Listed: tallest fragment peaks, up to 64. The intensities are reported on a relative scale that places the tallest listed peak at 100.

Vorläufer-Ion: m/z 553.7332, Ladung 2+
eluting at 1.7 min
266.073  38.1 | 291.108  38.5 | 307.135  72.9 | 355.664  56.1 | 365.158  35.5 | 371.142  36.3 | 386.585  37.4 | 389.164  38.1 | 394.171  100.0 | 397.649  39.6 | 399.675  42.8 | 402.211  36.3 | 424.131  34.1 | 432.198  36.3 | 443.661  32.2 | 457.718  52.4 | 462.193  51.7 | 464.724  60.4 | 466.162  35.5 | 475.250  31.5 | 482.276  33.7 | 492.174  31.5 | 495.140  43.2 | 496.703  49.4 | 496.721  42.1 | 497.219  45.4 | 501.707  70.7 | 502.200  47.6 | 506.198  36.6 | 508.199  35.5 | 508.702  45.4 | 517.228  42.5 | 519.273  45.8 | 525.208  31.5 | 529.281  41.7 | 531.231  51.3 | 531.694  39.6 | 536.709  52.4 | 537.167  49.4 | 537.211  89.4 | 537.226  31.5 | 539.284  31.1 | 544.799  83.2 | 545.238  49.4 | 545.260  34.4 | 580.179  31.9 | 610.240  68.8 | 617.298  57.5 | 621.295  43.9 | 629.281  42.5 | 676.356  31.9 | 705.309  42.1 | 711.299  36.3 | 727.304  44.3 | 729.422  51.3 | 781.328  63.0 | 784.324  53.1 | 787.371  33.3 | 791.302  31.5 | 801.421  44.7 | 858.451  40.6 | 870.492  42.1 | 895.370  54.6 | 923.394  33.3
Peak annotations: 307.135 (y2), 394.171 (y3), 496.721 (y8++), 497.219 (y8++ 13C), 621.295 (y5), 781.328 (y6), 895.370 (y7)
Peptide candidates:
1. NPNC(cam)QVSC(cam)K - 0.90
Calculated monoisotopic mass: 1105.4645 Da
Explained intensity: 15%
Precursor neutral mass: 1105.452 Da

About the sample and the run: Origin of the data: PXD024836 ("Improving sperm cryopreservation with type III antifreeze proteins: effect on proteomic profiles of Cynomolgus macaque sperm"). Sample details: organism: Macaca fascicularis; material: sperm. enzyme=trypsin. Note that the instrument was timsTOF Pro.